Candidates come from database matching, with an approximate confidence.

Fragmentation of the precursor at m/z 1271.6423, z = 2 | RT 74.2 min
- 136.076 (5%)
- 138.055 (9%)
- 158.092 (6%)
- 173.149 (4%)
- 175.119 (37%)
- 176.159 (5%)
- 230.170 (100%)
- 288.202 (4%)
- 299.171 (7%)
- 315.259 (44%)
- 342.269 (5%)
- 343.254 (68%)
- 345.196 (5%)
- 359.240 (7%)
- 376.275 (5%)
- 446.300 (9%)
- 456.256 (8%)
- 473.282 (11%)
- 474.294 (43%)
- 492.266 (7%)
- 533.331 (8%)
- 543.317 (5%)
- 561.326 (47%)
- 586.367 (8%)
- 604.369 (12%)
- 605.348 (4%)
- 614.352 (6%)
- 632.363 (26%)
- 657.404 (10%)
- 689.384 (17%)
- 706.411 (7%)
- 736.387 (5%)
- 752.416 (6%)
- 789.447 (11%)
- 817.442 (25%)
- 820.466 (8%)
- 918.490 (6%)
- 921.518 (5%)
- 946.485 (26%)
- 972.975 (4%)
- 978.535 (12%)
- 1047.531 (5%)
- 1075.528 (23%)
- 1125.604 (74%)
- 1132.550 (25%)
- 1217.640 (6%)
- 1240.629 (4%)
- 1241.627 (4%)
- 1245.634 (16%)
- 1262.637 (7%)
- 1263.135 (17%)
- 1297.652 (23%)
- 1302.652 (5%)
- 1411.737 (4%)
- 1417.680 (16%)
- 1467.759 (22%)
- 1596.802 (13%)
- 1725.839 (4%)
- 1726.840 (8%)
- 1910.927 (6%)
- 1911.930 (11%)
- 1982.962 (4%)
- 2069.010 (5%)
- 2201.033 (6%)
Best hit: (+229.16)-IMSAGQEEGIGDFGTYALNALR
Reliability: firm
PTMs: a TMT 6/10/11-plex tag on the N-terminus | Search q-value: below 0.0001 | Organism: Mus musculus | Residues whose order the peaks leave open: none
What each peak is: [(136.076, "immonium Y"), (158.092, "y1-NH3"), (175.119, "y1"), (230.170, "cleaved tag"), (288.202, "y2"), (299.171, "int. ALN"), (315.259, "a1"), (343.254, "b1"), (359.240, "y3"), (446.300, "a2"), (456.256, "y4-NH3"), (473.282, "y4"), (474.294, "b2"), (533.331, "a3"), (543.317, "b3-H2O"), (561.326, "b3"), (586.367, "y5"), (604.369, "a4"), (614.352, "b4-H2O"), (632.363, "b4"), (657.404, "y6"), (689.384, "b5"), (789.447, "a6"), (817.442, "b6"), (820.466, "y7"), (918.490, "a7"), (921.518, "y8"), (946.485, "b7"), (978.535, "y9"), (1047.531, "a8"), (1075.528, "b8"), (1125.604, "y10"), (1132.550, "b9"), (1217.640, "a10"), (1240.629, "y11"), (1241.627, "y11 iso1"), (1245.634, "b10"), (1262.637, "prec-H2O^2"), (1263.135, "prec-NH3^2"), (1297.652, "y12"), (1302.652, "b11"), (1417.680, "b12"), (1467.759, "y14"), (1596.802, "y15"), (1725.839, "y16"), (1726.840, "y16 iso1"), (1910.927, "y18"), (1911.930, "y18 iso1")]

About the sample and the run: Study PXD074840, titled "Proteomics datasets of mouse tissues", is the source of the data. Sample source (organism): Mus musculus. Digestion: trypsin. For these measurements the instrument was Orbitrap Exploris 240 and fragmentation was done by HCD.